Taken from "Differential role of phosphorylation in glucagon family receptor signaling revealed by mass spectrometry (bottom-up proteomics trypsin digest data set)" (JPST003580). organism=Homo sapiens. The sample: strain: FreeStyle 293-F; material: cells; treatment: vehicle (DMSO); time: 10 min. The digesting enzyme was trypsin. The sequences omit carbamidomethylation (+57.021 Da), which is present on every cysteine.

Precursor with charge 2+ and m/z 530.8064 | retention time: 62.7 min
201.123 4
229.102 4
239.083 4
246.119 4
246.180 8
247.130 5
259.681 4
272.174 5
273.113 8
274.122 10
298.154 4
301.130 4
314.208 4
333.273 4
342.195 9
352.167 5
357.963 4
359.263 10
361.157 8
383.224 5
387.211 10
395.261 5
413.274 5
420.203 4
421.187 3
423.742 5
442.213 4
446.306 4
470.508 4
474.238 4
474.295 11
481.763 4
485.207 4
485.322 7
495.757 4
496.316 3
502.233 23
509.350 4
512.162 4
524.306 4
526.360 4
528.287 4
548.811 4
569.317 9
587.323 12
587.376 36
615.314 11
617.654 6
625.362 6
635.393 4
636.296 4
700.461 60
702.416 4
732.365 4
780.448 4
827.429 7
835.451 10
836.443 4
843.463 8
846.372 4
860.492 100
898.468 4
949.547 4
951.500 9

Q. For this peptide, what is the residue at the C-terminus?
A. Lysine (K).

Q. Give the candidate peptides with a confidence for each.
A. SLCLLDLVK (prob. 0.99)

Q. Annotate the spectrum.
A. 201.123 b2 | 246.180 y2 | 274.122 int LC | 359.263 y3 | 361.157 b3 | 474.238 b4 | 474.295 y4 | 502.233 int CLLD | 569.317 b5-H2O | 587.323 b5 | 587.376 y5 | 700.461 y6 | 843.463 y7-NH3 | 860.492 y7

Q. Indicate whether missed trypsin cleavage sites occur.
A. None.

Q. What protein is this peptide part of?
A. DNA-dependent protein kinase catalytic subunit (PRKDC, P78527), residues 1162 to 1170.